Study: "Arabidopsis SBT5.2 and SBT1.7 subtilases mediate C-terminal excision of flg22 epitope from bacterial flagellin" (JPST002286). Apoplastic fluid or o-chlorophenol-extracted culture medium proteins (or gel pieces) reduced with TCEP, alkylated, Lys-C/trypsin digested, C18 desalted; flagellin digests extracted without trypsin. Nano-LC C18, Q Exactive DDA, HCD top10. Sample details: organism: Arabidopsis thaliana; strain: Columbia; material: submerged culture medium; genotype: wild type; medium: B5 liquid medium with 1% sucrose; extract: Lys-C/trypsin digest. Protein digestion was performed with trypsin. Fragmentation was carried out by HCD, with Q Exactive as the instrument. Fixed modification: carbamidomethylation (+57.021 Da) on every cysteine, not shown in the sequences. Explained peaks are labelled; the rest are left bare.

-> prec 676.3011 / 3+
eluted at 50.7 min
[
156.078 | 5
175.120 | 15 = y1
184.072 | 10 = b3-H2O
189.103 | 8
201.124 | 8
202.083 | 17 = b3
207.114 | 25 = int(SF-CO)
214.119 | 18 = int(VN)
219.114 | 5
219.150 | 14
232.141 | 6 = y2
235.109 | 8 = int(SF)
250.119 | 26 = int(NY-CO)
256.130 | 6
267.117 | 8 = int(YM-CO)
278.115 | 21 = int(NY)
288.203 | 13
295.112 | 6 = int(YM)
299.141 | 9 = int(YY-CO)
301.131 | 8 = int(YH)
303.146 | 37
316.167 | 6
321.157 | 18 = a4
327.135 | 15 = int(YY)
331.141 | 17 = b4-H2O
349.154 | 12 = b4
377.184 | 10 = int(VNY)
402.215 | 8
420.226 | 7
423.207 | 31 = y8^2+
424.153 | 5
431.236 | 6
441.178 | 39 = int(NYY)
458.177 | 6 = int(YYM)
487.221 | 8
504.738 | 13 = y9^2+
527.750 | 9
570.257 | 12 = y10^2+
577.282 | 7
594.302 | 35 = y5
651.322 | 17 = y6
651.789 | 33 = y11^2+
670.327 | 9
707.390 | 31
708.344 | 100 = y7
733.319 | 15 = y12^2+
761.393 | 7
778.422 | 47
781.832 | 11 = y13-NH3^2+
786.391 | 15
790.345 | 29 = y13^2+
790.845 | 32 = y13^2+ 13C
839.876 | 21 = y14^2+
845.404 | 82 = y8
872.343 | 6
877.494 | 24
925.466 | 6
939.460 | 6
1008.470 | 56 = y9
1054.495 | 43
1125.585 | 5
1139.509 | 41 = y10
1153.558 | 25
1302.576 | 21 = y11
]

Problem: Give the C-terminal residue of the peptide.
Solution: It is arginine (R).

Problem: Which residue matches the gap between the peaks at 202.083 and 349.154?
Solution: The gap is 147.071, which matches phenylalanine (F), residue mass 147.068.

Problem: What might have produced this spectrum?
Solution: GGSFVNYYMYHGGTNFGR
Chance of being right: 0.99

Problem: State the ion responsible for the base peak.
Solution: At m/z 708.344 the ion is y7, which denotes the last 7 residues (GGTNFGR), charge 1+.

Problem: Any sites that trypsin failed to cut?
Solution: None.

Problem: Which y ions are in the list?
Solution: y1, y2, y5, y6, y7, y8, y9, y10, y11, y12, y13 and y14.

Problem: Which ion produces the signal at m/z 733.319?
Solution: mz=733.319; ion=y12^2+; description=the last 12 residues (YYMYHGGTNFGR), charge 2+